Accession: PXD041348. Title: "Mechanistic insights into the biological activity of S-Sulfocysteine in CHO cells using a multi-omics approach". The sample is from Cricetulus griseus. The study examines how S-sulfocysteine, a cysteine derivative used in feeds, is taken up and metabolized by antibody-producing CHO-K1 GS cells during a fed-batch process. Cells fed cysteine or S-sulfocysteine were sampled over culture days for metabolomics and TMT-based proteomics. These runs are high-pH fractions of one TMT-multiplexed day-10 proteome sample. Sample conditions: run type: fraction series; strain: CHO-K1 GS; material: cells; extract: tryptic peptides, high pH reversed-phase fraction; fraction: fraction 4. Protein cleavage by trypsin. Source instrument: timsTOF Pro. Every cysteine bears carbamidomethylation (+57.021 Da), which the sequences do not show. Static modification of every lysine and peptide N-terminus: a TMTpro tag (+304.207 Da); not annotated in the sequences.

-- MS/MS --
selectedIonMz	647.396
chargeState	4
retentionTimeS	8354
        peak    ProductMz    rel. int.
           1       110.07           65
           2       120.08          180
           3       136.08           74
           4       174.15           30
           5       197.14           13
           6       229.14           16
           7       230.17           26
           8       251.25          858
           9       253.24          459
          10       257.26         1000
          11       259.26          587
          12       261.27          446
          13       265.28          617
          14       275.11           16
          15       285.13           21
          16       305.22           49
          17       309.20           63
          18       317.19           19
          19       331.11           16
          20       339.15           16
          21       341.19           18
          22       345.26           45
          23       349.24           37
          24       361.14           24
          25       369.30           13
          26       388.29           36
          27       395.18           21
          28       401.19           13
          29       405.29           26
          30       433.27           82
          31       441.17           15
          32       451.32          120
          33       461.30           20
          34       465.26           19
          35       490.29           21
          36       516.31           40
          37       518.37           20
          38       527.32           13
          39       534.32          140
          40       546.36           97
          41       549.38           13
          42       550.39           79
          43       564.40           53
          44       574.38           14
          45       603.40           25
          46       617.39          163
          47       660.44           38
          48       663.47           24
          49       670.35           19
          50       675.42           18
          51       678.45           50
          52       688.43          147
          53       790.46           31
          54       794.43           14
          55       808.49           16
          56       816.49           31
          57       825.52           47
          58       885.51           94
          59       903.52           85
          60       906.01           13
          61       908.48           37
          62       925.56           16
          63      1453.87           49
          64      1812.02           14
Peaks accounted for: 451.32 = y1 | 550.39 = y2 | 663.47 = y3 | 433.27 = b2 | 534.32 = b3 | 794.43 = b5 | 908.48 = b7 | 1453.87 = b9 | 906.01 = b12++ | 516.31 = b3-H2O | 136.08 = immonium Y
Peptide: GATPYGGIKLEDLIVK
Confidence: high
Calculated monoisotopic mass: 2585.5614 Da
Share of listed intensity explained: 10%
Cleavages seen: 9 of 15
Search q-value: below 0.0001
Protein match: Acetyl-CoA acetyltransferase, mitochondrial (Acat1, G3I0C8)
Protein positions: 163-178
Organism: Cricetulus griseus
Residues the ladder does not order: G1-A2, P4-Y5, I8-K9, L10-D12
Looks chimeric with: QLAAQSLVFNLK (3+, m/z 647.40): 546.36 = b2 | 564.40 = y2 | 617.39 = b3 | 678.45 = y3 | 688.43 = b4 | 816.49 = b5 | 825.52 = y4 | 903.52 = b6